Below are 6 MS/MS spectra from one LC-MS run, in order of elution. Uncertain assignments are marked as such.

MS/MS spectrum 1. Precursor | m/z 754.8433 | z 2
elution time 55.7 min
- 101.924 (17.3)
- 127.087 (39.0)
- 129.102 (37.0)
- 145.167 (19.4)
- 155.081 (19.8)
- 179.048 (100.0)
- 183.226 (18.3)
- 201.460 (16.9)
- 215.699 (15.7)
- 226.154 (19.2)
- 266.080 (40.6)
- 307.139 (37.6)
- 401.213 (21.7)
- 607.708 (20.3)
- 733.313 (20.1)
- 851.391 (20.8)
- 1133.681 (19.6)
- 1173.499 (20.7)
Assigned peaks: 179.048 (y1), 266.080 (y2), 733.313 (y6), 155.081 (b2), 127.087 (a2), 226.154 (internal PK)
Likeliest peptide: GPST[Phospho]PKKPLEQSC[Carbamidomethyl]
Confidence in the match: leaning
Alternative assignments: GPS[Phospho]TPKKPLEQSC[Carbamidomethyl] (doubtful)
From protein: Isoform 4 of Ubiquitin carboxyl-terminal hydrolase 15 (USP15, Q9Y4E8-4)

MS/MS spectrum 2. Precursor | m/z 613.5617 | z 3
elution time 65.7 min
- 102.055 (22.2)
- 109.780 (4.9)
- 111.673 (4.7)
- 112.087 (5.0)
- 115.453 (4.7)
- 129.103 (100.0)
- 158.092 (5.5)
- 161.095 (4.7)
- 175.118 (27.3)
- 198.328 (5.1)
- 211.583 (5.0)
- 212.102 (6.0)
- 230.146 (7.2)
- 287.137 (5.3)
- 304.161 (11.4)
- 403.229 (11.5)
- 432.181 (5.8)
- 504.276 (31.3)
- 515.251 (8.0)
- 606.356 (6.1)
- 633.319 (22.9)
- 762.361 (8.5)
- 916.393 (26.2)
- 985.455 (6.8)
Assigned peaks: 175.118 (y1), 304.161 (y2), 403.229 (y3), 504.276 (y4), 633.319 (y5), 762.361 (y6), 230.146 (b2), 158.092 (y1-NH3), 287.137 (y2-NH3), 985.455 (y9-H3PO4), 102.055 (immonium E), 112.087 (immonium R-NH3)
Likeliest peptide: TKDDS[Phospho]EPS[Phospho]GEETVER
Confidence in the match: fairly confident
Alternative assignments: T[Phospho]KDDSEPS[Phospho]GEETVER (doubtful)
Share of listed intensity explained: 48%
Cleavages seen: 7 of 14
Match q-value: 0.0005
From protein: Inositol 1,4,5-triphosphate receptor associated 2 (IRAG2, Q12912)

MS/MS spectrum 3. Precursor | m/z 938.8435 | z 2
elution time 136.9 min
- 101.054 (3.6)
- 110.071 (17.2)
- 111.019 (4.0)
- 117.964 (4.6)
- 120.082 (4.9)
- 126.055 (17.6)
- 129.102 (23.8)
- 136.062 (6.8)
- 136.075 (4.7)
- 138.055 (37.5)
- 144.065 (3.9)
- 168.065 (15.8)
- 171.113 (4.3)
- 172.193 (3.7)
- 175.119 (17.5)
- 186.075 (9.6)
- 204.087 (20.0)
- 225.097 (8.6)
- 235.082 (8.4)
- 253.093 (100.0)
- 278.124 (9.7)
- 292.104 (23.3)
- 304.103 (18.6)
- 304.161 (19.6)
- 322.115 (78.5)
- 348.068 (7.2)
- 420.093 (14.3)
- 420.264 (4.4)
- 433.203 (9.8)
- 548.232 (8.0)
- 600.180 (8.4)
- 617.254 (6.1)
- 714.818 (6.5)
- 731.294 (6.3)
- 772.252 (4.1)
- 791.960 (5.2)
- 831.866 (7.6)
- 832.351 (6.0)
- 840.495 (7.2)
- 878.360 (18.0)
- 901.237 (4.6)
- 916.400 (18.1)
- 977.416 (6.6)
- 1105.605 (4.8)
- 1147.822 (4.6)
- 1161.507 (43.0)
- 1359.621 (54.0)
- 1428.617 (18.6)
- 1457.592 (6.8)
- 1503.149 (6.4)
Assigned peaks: 175.119 (y1), 304.161 (y2), 433.203 (y3), 548.232 (y4), 1457.592 (y12), 253.093 (b2), 420.093 (b3), 617.254 (y5-H3PO4), 731.294 (y6-H3PO4), 878.360 (y7-H3PO4), 1161.507 (y10-H3PO4), 1359.621 (y12-H3PO4), 235.082 (b2-H2O), 322.115 (b3-H3PO4), 600.180 (b5-H2O), 225.097 (a2), 110.071 (immonium H), 120.082 (immonium F)
Likeliest peptide: DHS[Phospho]PTPSVFNS[Phospho]DEER
Confidence in the match: confident
Share of listed intensity explained: 57%
Cleavages seen: 6 of 14
From protein: Pre-mRNA 3'-end-processing factor FIP1 (FIP1L1, Q6UN15)

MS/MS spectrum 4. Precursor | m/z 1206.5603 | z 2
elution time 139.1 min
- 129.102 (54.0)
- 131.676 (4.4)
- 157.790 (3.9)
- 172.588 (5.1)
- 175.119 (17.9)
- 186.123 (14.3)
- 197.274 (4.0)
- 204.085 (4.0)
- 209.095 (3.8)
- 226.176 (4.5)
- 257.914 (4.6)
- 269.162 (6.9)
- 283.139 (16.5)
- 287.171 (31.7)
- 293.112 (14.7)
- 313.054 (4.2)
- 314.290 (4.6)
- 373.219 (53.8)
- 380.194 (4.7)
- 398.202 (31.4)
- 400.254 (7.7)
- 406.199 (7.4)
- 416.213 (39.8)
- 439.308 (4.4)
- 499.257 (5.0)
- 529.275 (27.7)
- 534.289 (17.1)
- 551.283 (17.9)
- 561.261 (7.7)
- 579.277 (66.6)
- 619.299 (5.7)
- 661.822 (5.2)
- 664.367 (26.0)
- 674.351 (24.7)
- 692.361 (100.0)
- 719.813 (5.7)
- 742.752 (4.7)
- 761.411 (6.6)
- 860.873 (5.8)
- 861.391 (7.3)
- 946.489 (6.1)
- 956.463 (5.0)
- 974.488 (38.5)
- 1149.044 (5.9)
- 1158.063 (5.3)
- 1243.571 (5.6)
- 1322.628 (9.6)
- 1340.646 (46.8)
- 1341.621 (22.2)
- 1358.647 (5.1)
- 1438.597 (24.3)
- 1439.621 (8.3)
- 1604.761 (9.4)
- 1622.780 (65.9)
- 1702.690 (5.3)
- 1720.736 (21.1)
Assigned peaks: 175.119 (y1), 373.219 (y3), 719.813 (y13^2), 1720.736 (y16), 860.873 (y16^2), 287.171 (b3), 416.213 (b4), 579.277 (b5), 692.361 (b6), 974.488 (b9), 529.275 (y5-H3PO4), 1340.646 (y13-H3PO4), 1622.780 (y16-H3PO4), 269.162 (b3-H2O), 398.202 (b4-H2O), 561.261 (b5-H2O), 674.351 (b6-H2O), 551.283 (a5), 664.367 (a6), 186.123 (internal GK), 283.139 (internal PGQ), 293.112 (internal EY), 380.194 (internal PGQP), 406.199 (internal EYI), 534.289 (internal KEYI)
Likeliest peptide: TGKEYIPGQPPLSQSSDSS[Phospho]PTR
Confidence in the match: leaning
Alternative assignments: TGKEYIPGQPPLSQSSDS[Phospho]SPTR (doubtful)
From protein: Bifunctional glutamate/proline--tRNA ligase (EPRS1, P07814)

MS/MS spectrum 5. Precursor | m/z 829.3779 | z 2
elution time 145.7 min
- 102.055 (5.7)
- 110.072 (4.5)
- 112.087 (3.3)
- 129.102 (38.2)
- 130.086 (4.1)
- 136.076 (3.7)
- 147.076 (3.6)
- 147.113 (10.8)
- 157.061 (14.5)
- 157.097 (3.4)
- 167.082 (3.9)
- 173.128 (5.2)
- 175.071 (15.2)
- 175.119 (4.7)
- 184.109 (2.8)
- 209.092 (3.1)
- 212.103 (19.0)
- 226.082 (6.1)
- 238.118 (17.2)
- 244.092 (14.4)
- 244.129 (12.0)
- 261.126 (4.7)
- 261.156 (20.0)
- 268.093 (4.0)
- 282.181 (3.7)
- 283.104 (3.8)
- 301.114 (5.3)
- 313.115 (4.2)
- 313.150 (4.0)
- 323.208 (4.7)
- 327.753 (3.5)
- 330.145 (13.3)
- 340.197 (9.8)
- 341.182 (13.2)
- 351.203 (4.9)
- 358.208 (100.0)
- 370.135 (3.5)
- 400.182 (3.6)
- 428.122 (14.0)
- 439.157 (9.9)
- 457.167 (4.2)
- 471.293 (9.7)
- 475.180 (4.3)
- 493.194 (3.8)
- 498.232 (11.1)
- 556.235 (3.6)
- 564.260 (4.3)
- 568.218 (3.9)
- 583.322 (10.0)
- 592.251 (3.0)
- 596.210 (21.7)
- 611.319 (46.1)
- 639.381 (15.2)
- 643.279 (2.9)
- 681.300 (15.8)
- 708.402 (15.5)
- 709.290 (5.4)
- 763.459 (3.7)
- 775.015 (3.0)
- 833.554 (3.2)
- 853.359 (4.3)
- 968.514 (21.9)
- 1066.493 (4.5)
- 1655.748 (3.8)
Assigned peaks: 147.113 (y1), 261.156 (y2), 358.208 (y3), 471.293 (y4), 639.381 (y6), 1066.493 (y9), 175.071 (b2), 592.251 (b7), 129.102 (y1-H2O), 130.086 (y1-NH3), 244.129 (y2-NH3), 340.197 (y3-H2O), 341.182 (y3-NH3), 708.402 (y7-H3PO4), 968.514 (y9-H3PO4), 157.061 (b2-H2O), 244.092 (b3-H2O), 475.180 (b6-H2O), 147.076 (a2), 564.260 (a7), 157.097 (internal GV), 184.109 (internal PN-CO), 212.103 (internal PN), 282.181 (internal PAI), 428.122 (internal PYS[Phospho]), 596.210 (internal PYS[Phospho]PA), 709.290 (internal PYS[Phospho]PAI), 136.076 (immonium Y)
Likeliest peptide: SSSSSGVPYS[Phospho]PAIPNK
Confidence in the match: confident
Share of listed intensity explained: 63%
Cleavages seen: 7 of 15
From protein: Exocyst complex component 7 (EXOC7, Q9UPT5)

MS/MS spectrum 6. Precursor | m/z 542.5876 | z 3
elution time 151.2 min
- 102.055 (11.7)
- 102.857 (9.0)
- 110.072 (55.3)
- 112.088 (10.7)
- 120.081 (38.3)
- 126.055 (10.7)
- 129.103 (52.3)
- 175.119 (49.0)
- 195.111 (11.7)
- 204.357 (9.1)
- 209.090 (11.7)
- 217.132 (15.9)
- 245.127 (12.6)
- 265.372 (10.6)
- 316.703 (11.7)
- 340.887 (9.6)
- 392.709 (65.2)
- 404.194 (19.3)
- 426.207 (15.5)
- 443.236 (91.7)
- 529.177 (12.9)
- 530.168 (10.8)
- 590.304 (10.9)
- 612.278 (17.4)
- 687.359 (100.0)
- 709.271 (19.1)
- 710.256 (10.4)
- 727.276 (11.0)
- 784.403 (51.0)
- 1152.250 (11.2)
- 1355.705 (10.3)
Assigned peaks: 175.119 (y1), 443.236 (y4), 590.304 (y5), 687.359 (y6), 784.403 (y7), 392.709 (y7^2), 426.207 (y4-NH3), 209.090 (b2-NH3), 529.177 (b5-H2O), 530.168 (b5-NH3), 727.276 (b7-H2O), 195.111 (internal PP), 217.132 (internal PF-CO), 245.127 (internal PF), 112.088 (immonium R-NH3), 120.081 (immonium F)
Likeliest peptide: QPS[Phospho]PGPTPPPFPGNR
Confidence in the match: leaning
Alternative assignments: QPSPGPT[Phospho]PPPFPGNR (doubtful)
From protein: WAS/WASL-interacting protein family member 1 (WIPF1, O43516)

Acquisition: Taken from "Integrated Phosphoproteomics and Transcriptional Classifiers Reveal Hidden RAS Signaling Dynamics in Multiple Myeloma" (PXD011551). The sample originates from Homo sapiens. Peptides were generated by digestion with trypsin. Mass spectrometer Q Exactive Plus, fragmentation HCD.